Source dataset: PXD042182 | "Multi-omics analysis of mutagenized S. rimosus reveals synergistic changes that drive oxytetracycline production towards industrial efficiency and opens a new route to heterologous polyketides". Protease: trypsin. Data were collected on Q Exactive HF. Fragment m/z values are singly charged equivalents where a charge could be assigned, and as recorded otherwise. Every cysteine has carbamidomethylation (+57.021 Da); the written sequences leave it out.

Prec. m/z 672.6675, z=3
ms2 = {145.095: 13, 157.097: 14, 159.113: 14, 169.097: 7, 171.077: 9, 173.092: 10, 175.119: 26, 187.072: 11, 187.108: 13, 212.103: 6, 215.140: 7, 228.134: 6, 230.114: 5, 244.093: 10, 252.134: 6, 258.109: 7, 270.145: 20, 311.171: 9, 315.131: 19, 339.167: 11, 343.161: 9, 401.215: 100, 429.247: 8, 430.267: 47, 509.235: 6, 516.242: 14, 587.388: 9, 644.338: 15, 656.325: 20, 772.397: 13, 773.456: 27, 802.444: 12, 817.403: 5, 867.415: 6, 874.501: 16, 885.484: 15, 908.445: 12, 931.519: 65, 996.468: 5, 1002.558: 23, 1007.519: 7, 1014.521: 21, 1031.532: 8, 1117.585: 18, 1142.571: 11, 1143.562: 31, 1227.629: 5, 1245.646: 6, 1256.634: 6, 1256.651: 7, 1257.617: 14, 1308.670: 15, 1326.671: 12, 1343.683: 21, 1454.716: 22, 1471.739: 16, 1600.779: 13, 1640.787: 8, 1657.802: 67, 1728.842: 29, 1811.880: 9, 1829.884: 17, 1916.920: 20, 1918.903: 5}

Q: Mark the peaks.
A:
- y1 +R, 175.12
- y3 +PE, 401.22
- y4 +D, 516.24
- y5 +K, 644.34
- y6 +Q, 772.40
- y7 +L, 885.48
- y8 +E, 1014.52
- y9 +E, 1143.56
- y10 +L, 1256.65
- y11 +S, 1343.68
- y12 +Q, 1471.74
- y13 +E, 1600.78
- y14 +G, 1657.80
- y15 +A, 1728.84
- y16 +T, 1829.88
- y17 +S, 1916.92
- b2 +VS, 187.11
- y12-NH3, 1454.72
- y14-NH3, 1640.79
- y16-H2O, 1811.88
- b2-H2O, 169.10
- b3-H2O, 270.15
- a2, 159.11
- int. TA, 173.09
- int. GE, 187.07
- int. TAG-H2O, 212.10
- int. TAG, 230.11
- int. EQ, 258.11
- int. GEQ, 315.13

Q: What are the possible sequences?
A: VSTAGEQSLEELQKDPER - 99%

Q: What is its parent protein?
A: Flavin-dependent thymidylate synthase (thyX, A0ABY3YYY9), residues 61 to 78.

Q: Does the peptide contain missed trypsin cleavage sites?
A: 1 (after K14).

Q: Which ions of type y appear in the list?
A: y1, y3, y4, y5, y6, y7, y8, y9, y10, y11, y12, y13, y14, y15, y16 and y17.